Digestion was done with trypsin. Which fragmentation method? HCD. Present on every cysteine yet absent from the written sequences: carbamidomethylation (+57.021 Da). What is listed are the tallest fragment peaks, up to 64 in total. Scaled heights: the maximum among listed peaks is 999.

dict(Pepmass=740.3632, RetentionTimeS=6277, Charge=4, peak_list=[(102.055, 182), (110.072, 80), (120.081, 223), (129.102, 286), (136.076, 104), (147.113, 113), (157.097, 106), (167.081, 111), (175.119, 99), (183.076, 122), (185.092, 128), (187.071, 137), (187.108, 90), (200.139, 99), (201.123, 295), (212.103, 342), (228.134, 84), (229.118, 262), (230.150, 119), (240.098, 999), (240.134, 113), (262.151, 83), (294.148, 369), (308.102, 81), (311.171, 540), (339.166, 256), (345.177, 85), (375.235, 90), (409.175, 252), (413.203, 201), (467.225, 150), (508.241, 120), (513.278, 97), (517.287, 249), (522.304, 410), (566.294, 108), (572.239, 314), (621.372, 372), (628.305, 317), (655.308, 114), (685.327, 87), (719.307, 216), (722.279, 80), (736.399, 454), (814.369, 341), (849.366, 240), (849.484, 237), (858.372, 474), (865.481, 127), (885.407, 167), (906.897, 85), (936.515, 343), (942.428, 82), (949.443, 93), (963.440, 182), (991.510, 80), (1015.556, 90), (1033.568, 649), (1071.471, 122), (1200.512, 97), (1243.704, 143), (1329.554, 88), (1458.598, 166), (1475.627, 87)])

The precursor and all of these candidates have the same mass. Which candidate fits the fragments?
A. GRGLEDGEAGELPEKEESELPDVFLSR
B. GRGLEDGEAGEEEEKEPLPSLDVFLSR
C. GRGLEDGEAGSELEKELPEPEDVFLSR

B = GRGLEDGEAGEEEEKEPLPSLDVFLSR. b and y ions that find a matching peak: 13 for A, 24 for B and 12 for C.

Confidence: 99%
Ions assigned: 102.055 [immonium E]; 120.081 [immonium F]; 157.097 [internal-PS-28]; 167.081 [internal-PS-18]; 175.119 [y1]; 185.092 [internal-PS]; 187.071 [internal-GE]; 201.123 [internal-SL]; 229.118 [internal-LD]; 262.151 [y2]; 375.235 [y3]; 413.203 [internal-PSLD]; 513.278 [b5]; 517.287 [y9^2]; 522.304 [y4]; 621.372 [y5]; 628.305 [b6]; 685.327 [b7]; 736.399 [y6]; 814.369 [b8]; 849.366 [b16-18^2]; 849.484 [y7]; 858.372 [b16^2]; 885.407 [b9]; 906.897 [b17^2]; 936.515 [y8]; 942.428 [b10]; 963.440 [b18^2]; 1015.556 [y9-18]; 1033.568 [y9]; 1071.471 [b11]; 1200.512 [b12]; 1243.704 [y11]; 1329.554 [b13]; 1458.598 [b14]